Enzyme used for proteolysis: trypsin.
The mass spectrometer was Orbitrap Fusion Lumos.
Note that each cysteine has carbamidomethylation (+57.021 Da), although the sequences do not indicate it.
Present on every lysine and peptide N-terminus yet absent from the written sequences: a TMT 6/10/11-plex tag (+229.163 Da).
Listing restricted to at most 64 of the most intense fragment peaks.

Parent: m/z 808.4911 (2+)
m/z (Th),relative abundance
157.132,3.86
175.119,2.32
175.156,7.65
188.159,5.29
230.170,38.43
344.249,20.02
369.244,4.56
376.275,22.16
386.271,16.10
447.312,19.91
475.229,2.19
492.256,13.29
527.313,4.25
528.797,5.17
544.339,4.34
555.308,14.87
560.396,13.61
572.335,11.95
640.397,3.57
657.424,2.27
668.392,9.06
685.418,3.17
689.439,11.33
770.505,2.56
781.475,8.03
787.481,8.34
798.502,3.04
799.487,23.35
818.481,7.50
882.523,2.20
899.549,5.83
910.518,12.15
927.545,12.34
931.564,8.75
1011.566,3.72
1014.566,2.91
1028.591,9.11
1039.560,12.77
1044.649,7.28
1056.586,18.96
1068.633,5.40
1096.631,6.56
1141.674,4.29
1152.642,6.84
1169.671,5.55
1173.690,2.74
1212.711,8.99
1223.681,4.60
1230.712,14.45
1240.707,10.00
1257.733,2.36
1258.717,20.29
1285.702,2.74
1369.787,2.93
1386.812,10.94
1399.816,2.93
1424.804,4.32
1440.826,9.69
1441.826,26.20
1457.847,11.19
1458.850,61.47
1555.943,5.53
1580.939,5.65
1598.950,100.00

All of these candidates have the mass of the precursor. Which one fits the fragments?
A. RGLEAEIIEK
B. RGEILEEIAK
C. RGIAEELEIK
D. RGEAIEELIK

Final answer: B, RGEILEEIAK. Matching b and y ions: 7 for A, 18 for B, 5 for C and 7 for D.

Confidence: 99%
What each peak is: whole tag (230.17) | precursor-18(2+) (799.49) | y1 (376.28) | y2 (447.31) | b7 (1056.59) | b1 (386.27) | b3-17 (555.31) | y9 (1230.71) | y3 (560.40) | b7-17 (1039.56) | b6 (927.55) | b6-17 (910.52) | b3 (572.34) | y4 (689.44) | b9 (1240.71) | a7 (1028.59) | b4-17 (668.39) | y9-18 (1212.71) | y6 (931.56) | b5-17 (781.48) | y5 (818.48) | y7 (1044.65) | b8-17 (1152.64) | a6 (899.55) | b8 (1169.67) | b7(2+) (528.80) | b9-17 (1223.68) | a3 (544.34) | a8 (1141.67) | b4 (685.42) | b5 (798.50) | y8 (1173.69) | a5 (770.51) | a4 (657.42)